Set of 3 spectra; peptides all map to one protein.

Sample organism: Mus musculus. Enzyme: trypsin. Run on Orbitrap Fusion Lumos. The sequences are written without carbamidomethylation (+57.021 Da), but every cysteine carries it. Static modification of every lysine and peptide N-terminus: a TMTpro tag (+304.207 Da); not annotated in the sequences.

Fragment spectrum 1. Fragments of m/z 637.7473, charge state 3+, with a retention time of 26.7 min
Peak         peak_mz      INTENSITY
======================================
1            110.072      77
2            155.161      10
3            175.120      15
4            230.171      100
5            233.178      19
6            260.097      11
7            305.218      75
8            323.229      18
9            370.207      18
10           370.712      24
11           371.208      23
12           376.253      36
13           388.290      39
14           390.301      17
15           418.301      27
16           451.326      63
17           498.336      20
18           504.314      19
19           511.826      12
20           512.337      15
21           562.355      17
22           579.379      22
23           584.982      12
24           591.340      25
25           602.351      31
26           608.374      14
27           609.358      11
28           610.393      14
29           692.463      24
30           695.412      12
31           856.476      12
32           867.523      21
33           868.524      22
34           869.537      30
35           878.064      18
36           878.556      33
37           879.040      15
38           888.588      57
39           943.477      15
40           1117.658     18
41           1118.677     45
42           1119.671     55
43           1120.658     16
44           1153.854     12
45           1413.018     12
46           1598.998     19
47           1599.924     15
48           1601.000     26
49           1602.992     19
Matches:
#1 AQSKPVLQK (0.99)
Annotated peaks: 305.218 whole tag; 376.253 b1; 451.326 y1; 504.314 b2; 562.355 y2-NH3; 579.379 y2; 591.340 b3; 610.393 b6++; 692.463 y3; 888.588 y5

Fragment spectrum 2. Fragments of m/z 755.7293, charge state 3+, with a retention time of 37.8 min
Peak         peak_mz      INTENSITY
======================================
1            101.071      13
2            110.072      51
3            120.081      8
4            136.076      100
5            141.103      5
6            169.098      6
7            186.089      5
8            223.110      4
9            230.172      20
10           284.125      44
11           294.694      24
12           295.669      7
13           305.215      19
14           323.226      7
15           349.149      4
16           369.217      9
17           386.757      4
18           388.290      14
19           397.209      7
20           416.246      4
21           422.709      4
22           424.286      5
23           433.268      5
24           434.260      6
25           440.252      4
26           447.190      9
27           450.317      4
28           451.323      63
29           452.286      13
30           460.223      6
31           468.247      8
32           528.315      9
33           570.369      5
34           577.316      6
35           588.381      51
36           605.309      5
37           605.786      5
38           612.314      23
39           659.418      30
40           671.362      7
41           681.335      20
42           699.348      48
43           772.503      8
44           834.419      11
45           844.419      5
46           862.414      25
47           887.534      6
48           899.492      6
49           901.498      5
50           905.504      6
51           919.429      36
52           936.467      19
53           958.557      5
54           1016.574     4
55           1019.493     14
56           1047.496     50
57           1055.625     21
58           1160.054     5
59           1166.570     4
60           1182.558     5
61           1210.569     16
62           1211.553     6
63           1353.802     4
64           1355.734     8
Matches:
#1 FCSYGQYPADLAHK (0.99)
Annotated peaks: 101.071 Q immonium; 110.072 H immonium; 120.081 F immonium; 136.076 Y immonium; 141.103 internal-PA-CO; 169.098 internal-PA; 186.089 internal-GQ; 284.125 internal-PAD; 294.694 y2++; 305.215 whole tag; 349.149 internal-YGQ; 386.757 y4++; 397.209 internal-PADL; 424.286 a1; 447.190 internal-YPAD; 451.323 y1; 452.286 b1; 460.223 internal-QYPA; 468.247 internal-PADLA; 528.315 y7++; 570.369 y2-H2O; 588.381 y2; 605.309 internal-PADLAH; 612.314 b2; 659.418 y3; 671.362 a3; 681.335 b3-H2O; 699.348 b3; 772.503 y4; 834.419 a4; 862.414 b4; 887.534 y5; 919.429 b5; 958.557 y6; 1019.493 a6; 1047.496 b6; 1055.625 y7; 1182.558 a7; 1210.569 b7

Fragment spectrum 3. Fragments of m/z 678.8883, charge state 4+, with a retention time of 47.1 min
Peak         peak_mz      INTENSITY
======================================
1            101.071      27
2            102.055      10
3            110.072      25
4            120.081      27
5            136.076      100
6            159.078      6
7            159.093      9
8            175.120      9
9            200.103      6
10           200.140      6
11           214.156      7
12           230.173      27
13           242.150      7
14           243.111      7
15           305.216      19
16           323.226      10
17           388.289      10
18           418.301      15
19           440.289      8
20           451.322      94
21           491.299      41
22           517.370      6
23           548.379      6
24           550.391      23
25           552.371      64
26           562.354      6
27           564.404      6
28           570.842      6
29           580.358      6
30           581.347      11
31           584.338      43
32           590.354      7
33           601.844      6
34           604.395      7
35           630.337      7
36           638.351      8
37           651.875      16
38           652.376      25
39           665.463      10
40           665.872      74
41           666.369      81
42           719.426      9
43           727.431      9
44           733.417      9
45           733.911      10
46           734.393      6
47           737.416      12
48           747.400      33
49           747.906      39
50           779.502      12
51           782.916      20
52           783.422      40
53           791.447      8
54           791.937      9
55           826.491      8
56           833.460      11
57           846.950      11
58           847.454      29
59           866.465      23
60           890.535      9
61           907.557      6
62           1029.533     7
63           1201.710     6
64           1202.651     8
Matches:
#1 EKDWYYAQLQNLTK (0.99)
Annotated peaks: 101.071 Q immonium; 102.055 E immonium; 136.076 Y immonium; 159.093 W immonium; 200.103 internal-AQ; 214.156 internal-QL-CO; 242.150 internal-QL; 243.111 internal-QN; 305.216 whole tag; 451.322 y1; 491.299 b3++; 552.371 y2; 584.338 b4++; 665.463 y3; 665.872 b5++; 666.369 b5++ 13C; 747.400 b6++; 747.906 b6++ 13C; 779.502 y4; 782.916 b7++; 846.950 b8++; 866.465 y11++; 890.535 y5-NH3; 907.557 y5

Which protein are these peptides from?
Adenomatous polyposis coli protein (Apc, Q61315).